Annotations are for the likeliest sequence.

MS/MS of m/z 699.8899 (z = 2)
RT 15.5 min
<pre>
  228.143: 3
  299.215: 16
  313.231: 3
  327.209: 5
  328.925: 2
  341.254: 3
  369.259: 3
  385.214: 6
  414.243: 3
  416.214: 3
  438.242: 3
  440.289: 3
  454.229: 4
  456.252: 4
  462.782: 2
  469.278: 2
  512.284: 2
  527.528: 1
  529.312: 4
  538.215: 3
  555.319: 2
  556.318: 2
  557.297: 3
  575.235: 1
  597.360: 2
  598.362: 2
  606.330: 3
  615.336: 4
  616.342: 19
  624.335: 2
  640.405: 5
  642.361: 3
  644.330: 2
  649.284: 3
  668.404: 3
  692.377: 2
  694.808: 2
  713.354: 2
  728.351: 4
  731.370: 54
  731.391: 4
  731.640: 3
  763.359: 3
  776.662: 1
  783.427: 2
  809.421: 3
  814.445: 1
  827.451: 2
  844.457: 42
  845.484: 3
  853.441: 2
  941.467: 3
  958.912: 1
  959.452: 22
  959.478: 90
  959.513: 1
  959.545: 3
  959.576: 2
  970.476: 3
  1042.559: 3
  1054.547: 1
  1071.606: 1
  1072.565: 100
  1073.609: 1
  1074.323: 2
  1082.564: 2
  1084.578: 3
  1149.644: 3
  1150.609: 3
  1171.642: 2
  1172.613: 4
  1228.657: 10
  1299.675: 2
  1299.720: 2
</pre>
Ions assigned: 327.209 (b4); 414.243 (y4-H2O); 440.289 (b5); 512.284 (y5-NH3); 529.312 (y5); 555.319 (b6); 616.342 (y6); 640.405 (a7); 668.404 (b7); 713.354 (y7-H2O); 731.370 (y7); 783.427 (b8); 844.457 (y8); 941.467 (y9-H2O); 959.478 (y9); 1054.547 (b11); 1072.565 (y10); 1171.642 (y11); 1228.657 (y12)
Candidates, best first:
1) VAGVLDIDSPSIGR, probability 99%
Monoisotopic mass: 1397.7514 Da | Mass error: +9.9 ppm | Intensity explained: 67% | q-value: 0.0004 | Measured neutral mass: 1397.765 Da

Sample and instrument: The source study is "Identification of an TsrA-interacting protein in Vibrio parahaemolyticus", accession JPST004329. The study asks how the small protein TsrA represses the type III secretion system 2 regulator VtrB in Vibrio parahaemolyticus. His-tagged TsrA on Ni-NTA beads was incubated with bacterial lysate, and a co-purifying band of about 17 kDa was cut from an SDS-PAGE gel and identified by LC-MS/MS. Sample details: organism: Vibrio parahaemolyticus; strain: RIMD2210633. Digestion of the proteins employed trypsin.